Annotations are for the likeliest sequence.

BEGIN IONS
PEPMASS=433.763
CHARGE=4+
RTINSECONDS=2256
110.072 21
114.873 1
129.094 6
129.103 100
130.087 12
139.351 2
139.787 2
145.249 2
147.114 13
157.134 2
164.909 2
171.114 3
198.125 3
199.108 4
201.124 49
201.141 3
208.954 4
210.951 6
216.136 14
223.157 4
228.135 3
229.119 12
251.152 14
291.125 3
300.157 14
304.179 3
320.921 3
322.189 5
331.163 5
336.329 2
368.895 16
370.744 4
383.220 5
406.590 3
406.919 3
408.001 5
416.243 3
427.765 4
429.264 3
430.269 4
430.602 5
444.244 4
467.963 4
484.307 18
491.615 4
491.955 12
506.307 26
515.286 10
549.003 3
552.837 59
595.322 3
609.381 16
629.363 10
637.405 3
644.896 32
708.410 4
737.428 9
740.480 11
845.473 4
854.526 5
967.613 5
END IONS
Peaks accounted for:
- y1, 147.114
- y6, 740.480
- y6++, 370.744
- y7, 854.526
- y7++, 427.765
- y8, 967.613
- y8++, 484.307
- y9++, 552.837
- y9+++, 368.895
- y10++, 609.381
- y10+++, 406.590
- y11++, 644.896
- y11+++, 430.269
- y12+++, 467.963
- y13+++, 506.307
- y14+++, 549.003
- b2, 216.136
- b3, 331.163
- b4, 444.244
- b5, 515.286
- b7++, 383.220
- b13+++, 491.615
- y1-H2O, 129.103
- y1-NH3, 130.087
- b2-H2O, 198.125
- b2-NH3, 199.108
- precursor-H2O++++, 429.264
- int. DI-CO, 201.124
- int. LH-CO, 223.157
- int. LN, 228.135
- int. DI, 229.119
- int. LH, 251.152
- int. DIA, 300.157
- int. ALH, 322.189
- Imm-H, 110.072
- y11+++ M+1, 430.602
Proposed sequence: SKDIALHLNPRLNIK
Estimated probability: 0.99
Mods: none
Chemical formula: C77H134N24O21
Theoretical neutral mass: 1731.0155 Da
Intensity explained: 84%
Order taken from the database: P10-N13

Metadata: The sample was sourced from Homo sapiens. Enzyme: trypsin. Fragmentation by HCD.